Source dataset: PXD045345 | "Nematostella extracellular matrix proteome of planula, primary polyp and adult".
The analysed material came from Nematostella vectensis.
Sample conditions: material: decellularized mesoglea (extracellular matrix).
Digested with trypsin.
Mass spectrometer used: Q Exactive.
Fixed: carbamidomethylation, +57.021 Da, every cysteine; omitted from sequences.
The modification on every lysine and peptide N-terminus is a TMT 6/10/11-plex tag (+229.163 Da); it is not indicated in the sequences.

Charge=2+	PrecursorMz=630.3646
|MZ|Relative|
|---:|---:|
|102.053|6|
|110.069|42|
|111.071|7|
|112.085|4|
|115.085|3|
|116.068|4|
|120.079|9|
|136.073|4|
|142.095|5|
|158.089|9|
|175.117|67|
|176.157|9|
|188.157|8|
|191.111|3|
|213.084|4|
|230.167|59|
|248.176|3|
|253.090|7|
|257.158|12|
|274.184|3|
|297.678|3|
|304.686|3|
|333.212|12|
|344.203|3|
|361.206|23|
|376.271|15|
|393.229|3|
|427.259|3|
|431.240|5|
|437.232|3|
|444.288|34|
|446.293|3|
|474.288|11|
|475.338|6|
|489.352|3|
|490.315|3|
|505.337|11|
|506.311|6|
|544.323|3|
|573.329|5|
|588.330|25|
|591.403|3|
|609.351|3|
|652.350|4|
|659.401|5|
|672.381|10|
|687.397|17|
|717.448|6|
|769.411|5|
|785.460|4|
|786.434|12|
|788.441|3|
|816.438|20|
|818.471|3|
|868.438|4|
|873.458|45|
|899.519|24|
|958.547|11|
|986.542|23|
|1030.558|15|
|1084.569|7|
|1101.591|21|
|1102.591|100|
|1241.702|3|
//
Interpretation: MLNVEGLVR
Posterior probability: 99%
Calculated mass: 1258.7270 Da
Precursor error: -9.8 ppm
Intensity explained: 55%
Bonds covered: 8 of 8
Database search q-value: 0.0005
Neutral mass: 1258.715 Da
Stretches of unproven order: none
Labelled peaks: 175.117 is y1; 274.184 is y2; 444.288 is y4; 573.329 is y5; 786.434 is y7; 899.519 is y8; 361.206 is b1; 474.288 is b2; 588.330 is b3; 687.397 is b4; 816.438 is b5; 873.458 is b6; 986.542 is b7; 158.089 is y1-NH3; 257.158 is y2-NH3; 427.259 is y4-NH3; 769.411 is y7-NH3; 333.212 is a1; 446.293 is a2; 659.401 is a4; 788.441 is a5; 958.547 is a7; 102.053 is imm(E); 112.085 is imm(R-NH3); 230.167 is whole tag